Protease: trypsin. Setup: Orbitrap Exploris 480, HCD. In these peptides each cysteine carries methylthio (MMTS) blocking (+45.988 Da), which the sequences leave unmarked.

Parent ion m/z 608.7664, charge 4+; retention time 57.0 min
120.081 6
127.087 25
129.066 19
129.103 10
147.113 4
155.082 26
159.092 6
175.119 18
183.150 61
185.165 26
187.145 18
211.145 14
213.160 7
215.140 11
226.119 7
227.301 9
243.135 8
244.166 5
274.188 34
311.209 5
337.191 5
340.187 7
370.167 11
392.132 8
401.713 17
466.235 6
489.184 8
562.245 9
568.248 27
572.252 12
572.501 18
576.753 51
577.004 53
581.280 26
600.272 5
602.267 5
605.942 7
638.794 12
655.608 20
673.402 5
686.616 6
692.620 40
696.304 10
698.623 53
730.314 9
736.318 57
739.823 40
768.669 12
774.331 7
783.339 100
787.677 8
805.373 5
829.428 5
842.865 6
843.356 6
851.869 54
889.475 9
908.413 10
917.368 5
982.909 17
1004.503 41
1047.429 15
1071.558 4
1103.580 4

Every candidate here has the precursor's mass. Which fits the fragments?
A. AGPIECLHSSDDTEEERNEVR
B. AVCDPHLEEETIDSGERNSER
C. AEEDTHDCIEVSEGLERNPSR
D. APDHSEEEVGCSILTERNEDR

A = AGPIECLHSSDDTEEERNEVR. b and y ions matched in the spectrum: 23 for A, 2 for B, 2 for C and 2 for D.

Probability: 99%
Assigned peaks:
127.087  internal GP-CO
129.066  b2
155.082  internal GP
175.119  y1
183.150  internal PI-CO
211.145  internal PI
215.140  internal IE-CO
226.119  b3
243.135  internal IE
274.188  y2
337.191  y5^2+
340.187  internal PIE
392.132  internal IEC
401.713  y6^2+
466.235  y7^2+
489.184  internal PIEC
568.248  y14^3+
576.753  y19^4+
577.004  y19^4+ isotope
581.280  y9^2+
602.267  internal PIECL
605.942  y15^3+
638.794  y10^2+
655.608  y16^3+
696.304  y11^2+
698.623  y17^3+
736.318  y18^3+
739.823  y12^2+
768.669  y19^3+
774.331  y13-H2O^2+
783.339  y13^2+
787.677  y20^3+
842.865  y14-H2O^2+
843.356  y14-NH3^2+
851.869  y14^2+
908.413  y15^2+
982.909  y16^2+
1047.429  y17^2+